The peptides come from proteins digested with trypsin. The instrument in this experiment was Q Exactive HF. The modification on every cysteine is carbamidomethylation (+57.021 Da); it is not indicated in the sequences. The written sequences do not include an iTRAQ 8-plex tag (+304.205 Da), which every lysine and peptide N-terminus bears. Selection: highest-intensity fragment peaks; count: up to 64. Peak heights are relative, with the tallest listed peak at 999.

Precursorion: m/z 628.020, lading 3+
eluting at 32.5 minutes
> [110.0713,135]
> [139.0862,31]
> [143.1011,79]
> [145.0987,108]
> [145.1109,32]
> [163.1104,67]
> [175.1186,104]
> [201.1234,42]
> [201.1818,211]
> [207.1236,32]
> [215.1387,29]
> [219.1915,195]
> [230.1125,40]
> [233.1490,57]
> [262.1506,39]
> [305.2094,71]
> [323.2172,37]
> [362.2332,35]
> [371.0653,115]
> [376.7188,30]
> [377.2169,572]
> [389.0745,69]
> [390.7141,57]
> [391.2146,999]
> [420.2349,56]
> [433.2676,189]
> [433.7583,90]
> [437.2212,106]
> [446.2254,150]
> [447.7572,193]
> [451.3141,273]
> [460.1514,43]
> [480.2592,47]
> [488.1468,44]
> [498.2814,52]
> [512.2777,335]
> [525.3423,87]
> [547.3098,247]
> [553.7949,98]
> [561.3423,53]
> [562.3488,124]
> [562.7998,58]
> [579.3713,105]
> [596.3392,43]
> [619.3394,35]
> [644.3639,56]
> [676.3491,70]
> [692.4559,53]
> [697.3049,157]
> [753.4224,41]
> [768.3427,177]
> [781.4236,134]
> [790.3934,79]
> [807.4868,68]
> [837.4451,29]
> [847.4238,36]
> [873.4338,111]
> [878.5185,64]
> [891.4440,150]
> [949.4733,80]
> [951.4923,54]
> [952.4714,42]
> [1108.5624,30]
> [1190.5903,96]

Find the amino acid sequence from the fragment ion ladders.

From precursor m/z 628.020 and charge 3+, the neutral mass comes to 1881.038 Da.

Take water plus a proton (19.018) as the start and read the y series from the C-terminus:
y1 451.3141: +432.2963 = K(+304.21)
y2 579.3713: +128.0572 = Q
y3 692.4559: +113.0846 = L/I
y4 807.4868: +115.0309 = D
y5 878.5185: +71.0317 = A
Mass difference, last y ion to MH+: 1003.53 = a gap, not read here

From the N-terminus, the b series, with one proton (1.007) as its origin:
b1 433.2676: +432.2603 = Q with the terminal +304.21
b3 676.3491: +243.0815 = a gap that could be D + Q, or E + N, or G + W
b4 790.3934: +114.0443 = N
b5 891.4440: +101.0506 = T
b? 1190.5903: +299.1463 = a gap that could be L/I + W
Interval from the last b ion to the full peptide (MH+ less H2O): 673.44 = a gap, not read here

Between the cleavages of b 891.4440 and y 878.5185, by the precursor mass: 113.09 = L/I

So far the sequence reads Q(243.0815 Da)NTLADLQK, with masses in place of the unread parts. Read L as L or I.

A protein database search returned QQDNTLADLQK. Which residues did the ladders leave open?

243.0815: QD, 243.086 by calculation
Peptide mass: 1881.042 Da (calculated).

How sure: 99%
Assigned peaks: [(305.2094, "tag ion"), (433.2676, "b1"), (451.3141, "y1"), (562.3488, "y2-NH3"), (579.3713, "y2"), (676.3491, "b3"), (692.4559, "y3"), (790.3934, "b4"), (807.4868, "y4"), (873.4338, "b5-H2O"), (878.5185, "y5"), (891.4440, "b5"), (1190.5903, "b8")]